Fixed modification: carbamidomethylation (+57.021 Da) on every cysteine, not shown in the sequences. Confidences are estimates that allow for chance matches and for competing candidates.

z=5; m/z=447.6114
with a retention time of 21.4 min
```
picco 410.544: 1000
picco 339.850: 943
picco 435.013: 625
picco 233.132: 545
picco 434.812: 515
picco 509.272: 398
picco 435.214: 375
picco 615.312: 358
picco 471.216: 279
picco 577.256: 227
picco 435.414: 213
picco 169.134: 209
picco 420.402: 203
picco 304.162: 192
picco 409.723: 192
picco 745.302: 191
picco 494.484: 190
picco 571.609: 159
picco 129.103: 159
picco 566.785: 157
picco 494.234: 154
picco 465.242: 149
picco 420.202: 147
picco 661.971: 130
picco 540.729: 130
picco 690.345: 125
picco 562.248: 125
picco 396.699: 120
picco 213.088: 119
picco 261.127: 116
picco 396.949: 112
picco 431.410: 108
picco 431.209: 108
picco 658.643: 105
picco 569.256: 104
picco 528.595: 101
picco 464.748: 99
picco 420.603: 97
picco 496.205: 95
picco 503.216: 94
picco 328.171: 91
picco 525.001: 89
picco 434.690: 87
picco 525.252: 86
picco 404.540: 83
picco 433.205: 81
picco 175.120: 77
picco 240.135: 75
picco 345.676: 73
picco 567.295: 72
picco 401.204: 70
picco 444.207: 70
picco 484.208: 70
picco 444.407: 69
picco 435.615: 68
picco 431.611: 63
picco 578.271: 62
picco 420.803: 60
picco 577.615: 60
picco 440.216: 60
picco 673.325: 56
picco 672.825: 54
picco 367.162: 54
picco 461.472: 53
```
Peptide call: M[Oxidation]LGGEEEKDPDAQKKEEER, 99%
Mods: oxidation on M1 | Formula: C90H148N26O38S | Precursor mass error: +1.7 ppm | Species: Homo sapiens | Measured neutral mass: 2233.021 Da | Order taken from the database: M1-L2, G3-E5, E6-K8, A12-Q13
Ion assignments: 175.120: y1, 213.088: int. DP, 233.132: a2, 261.127: b2, 304.162: y2, 339.850: y8 3+, 345.676: y5 2+, 409.723: y6 2+, 410.544: y10 3+, 433.205: y3, 434.812: parent-CH4SO 5+, 435.013: parent-CH4SO 5+ isotope, 435.214: parent-CH4SO 5+ 2nd isotope, 435.414: parent-CH4SO 5+ 3rd isotope, 440.216: b5-CH4SO, 444.207: parent-NH3 5+, 444.407: parent-NH3 5+ isotope, 464.748: y7-H2O 2+, 465.242: y7-NH3 2+, 503.216: b9 2+, 509.272: y8 2+, 562.248: y4, 566.785: y9 2+, 569.256: b6-CH4SO, 577.615: y14 3+, 615.312: y10 2+, 658.643: y17 3+, 672.825: y11 2+, 673.325: y11 2+ isotope, 690.345: y5

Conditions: Sample organism: Homo sapiens. Digestion: trypsin. Fragmentation = HCD.